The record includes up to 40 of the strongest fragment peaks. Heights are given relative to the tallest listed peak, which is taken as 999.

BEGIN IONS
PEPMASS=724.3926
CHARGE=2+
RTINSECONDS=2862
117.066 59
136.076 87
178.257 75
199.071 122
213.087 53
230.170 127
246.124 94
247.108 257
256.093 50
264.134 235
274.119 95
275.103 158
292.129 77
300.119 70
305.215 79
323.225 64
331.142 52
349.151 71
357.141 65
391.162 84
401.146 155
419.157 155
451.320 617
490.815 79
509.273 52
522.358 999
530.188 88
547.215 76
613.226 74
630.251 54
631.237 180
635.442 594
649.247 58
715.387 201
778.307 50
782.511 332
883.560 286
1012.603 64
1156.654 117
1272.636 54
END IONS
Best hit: QYGSETFLAK(+304.21) - 0.99
Molecular formula: C60[13C]7H103N13[15N]2O20
Calculated monoisotopic mass: 1446.7679 Da
Backbone bonds with an ion: 8 of 9
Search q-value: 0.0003
Measured neutral mass: 1446.771 Da
Residues the ladder does not order: Q1-Y2
Ion assignments: imm(Y) (136.076) | a2 (264.134) | b2-H2O (274.119) | b2-NH3 (275.103) | b2 (292.129) | tag ion (305.215) | b3-H2O (331.142) | b3 (349.151) | b4-NH3 (419.157) | y1 (451.320) | y2 (522.358) | b5-H2O (547.215) | y3 (635.442) | b6-NH3 (649.247) | prec-H2O++ (715.387) | y4 (782.511) | y5 (883.560) | y6 (1012.603) | y8 (1156.654)

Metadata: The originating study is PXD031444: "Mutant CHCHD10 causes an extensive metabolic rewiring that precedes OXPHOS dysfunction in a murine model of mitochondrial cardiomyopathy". Taxon: Mus musculus. Experimental condition: material: heart. The protein sample was treated with trypsin for digestion. Setup: Orbitrap Fusion Lumos, HCD.